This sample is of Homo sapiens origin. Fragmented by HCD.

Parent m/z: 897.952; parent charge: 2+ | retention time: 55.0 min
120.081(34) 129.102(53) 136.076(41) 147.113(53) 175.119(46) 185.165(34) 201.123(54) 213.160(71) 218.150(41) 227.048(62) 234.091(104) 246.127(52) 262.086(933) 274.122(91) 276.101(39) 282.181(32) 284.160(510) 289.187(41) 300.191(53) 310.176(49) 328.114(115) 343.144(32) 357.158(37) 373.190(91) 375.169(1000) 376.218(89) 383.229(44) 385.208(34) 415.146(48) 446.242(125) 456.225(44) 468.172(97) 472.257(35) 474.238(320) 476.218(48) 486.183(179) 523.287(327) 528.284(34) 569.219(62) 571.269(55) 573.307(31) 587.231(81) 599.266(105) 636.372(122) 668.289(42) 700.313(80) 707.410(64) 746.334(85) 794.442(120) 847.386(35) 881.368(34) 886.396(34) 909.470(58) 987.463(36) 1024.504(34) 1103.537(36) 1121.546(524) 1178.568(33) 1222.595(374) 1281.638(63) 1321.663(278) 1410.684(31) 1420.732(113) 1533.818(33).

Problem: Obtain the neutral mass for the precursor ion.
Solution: First m/z − 1.00728, then × 2: 1793.889 Da.

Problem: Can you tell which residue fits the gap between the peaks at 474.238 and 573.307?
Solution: A difference of 99.069 is observed; it matches valine (V), residue mass 99.068.

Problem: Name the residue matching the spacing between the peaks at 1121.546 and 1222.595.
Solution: Between the peaks lies a gap of 101.049, matching threonine (T), for which the residue mass is 101.048.

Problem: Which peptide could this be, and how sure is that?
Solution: TC(+57.02)LVVTPDDSAIFSAAK
Assignment confidence: 99%
Not ruled out: none found

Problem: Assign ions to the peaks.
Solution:
120.081	F immonium
129.102	y1-H2O
147.113	y1
185.165	int(LV-CO)
201.123	y2-NH3
213.160	int(LV)
218.150	y2
234.091	a2
246.127	int(C(+57.02)L-CO)
262.086	b2
274.122	int(C(+57.02)L)
282.181	int(VVT-H2O)
289.187	y3
300.191	int(VVT)
328.114	int(PDD)
357.158	b3-H2O
373.190	int(C(+57.02)LV)
375.169	b3
376.218	y4
415.146	int(PDDS)
446.242	a4
456.225	b4-H2O
472.257	int(C(+57.02)LVV)
474.238	b4
486.183	int(PDDSA)
523.287	y5
573.307	b5
599.266	int(PDDSAI)
636.372	y6
707.410	y7
794.442	y8
909.470	y9
1024.504	y10
1103.537	y11-H2O
1121.546	y11
1222.595	y12
1321.663	y13
1420.732	y14
1533.818	y15

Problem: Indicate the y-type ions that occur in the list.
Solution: y1, y2, y3, y4, y5, y6, y7, y8, y9, y10, y11, y12, y13, y14 and y15.

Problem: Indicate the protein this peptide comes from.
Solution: U3 small nucleolar RNA-interacting protein 2 (RRP9, O43818), residues 150 to 166.